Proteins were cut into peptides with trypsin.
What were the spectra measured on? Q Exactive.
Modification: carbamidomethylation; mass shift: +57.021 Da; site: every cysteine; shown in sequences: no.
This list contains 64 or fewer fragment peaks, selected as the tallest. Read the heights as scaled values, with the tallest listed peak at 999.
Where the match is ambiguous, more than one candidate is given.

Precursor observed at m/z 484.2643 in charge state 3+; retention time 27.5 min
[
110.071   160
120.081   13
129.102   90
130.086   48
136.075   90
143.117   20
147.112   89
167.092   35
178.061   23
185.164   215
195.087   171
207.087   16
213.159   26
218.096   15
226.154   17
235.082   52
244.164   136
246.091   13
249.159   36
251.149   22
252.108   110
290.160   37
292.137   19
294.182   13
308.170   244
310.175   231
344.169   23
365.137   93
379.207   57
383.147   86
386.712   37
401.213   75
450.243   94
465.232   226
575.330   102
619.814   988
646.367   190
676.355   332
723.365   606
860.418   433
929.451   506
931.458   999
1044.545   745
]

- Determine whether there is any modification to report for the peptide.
  None.

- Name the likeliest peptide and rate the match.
  1) VIGHLAHGNLEYK 99%

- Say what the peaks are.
  147.112 y1, 310.175 y2, 723.365 y6, 860.418 y7, 931.458 y8, 1044.545 y9, 619.814 y11^2+, 676.355 y12^2+, 213.159 b2, 450.243 b9^2+, 129.102 y1-H2O, 130.086 y1-NH3, 185.164 a2, 167.092 int(GH-CO), 195.087 int(GH), 251.149 int(HL), 308.170 int(IGH), 379.207 int(GHLA), 110.071 imm(H), 136.075 imm(Y)

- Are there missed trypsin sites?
  Count: 0.

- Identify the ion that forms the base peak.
  Peak m/z 931.458 -> y8: the last 8 residues (AHGNLEYK), charge 1+.

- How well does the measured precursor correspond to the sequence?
  The error is -1.2 ppm, given a calculated m/z of 484.2649.

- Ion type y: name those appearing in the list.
  y1, y2, y6, y7, y8, y9, y11 and y12.